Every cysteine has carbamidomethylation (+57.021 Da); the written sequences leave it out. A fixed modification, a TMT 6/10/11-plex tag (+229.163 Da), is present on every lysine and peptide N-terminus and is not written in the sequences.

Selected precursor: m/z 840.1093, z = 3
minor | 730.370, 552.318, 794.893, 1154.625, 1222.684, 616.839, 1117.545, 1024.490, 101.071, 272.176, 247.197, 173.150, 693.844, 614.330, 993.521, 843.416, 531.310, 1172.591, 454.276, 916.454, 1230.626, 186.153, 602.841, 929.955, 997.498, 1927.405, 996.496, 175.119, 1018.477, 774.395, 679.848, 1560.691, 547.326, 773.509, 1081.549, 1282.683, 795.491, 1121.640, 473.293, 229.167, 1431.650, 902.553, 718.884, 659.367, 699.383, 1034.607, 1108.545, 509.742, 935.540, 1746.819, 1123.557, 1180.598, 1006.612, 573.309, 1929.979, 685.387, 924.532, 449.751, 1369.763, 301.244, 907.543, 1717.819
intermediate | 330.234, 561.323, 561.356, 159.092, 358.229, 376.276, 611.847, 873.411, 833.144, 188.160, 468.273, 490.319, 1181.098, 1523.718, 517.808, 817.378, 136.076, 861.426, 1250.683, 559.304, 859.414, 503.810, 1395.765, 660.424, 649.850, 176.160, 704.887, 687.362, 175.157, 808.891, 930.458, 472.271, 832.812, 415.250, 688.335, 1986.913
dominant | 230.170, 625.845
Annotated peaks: y1 at 376.276 | y2 at 490.319 | y3 at 561.356 | y4 at 660.424 | y5 at 773.509 | y6 at 902.553 | y8 at 1154.625 | y9 at 1282.683 | y10 at 1395.765 | b1 at 358.229 | b2 at 415.250 | b3 at 472.271 | b4 at 559.304 | b5 at 687.362 | b6 at 774.395 | b7 at 861.426 | b8 at 1024.490 | b9 at 1123.557 | y2-NH3 at 473.293 | b7-H2O at 843.416 | a1 at 330.234 | a4 at 531.310 | a5 at 659.367 | a8 at 996.496 | imm. Q at 101.071 | imm. Y at 136.076 | intact tag at 230.170 | a8 13C at 997.498
Peptide: QGGSQSSYVLQTEELVANK and a sodium ion in place of a proton (+21.982 Da), position not fixed by the fragments (0.90)
Observed mass: 2517.306 Da

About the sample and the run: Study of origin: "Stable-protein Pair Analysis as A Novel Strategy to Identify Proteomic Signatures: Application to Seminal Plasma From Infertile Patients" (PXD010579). Organism of origin: Homo sapiens. Sample details: material: seminal plasma. The digesting enzyme was trypsin. Instrument: LTQ Orbitrap Velos (fragmentation by HCD).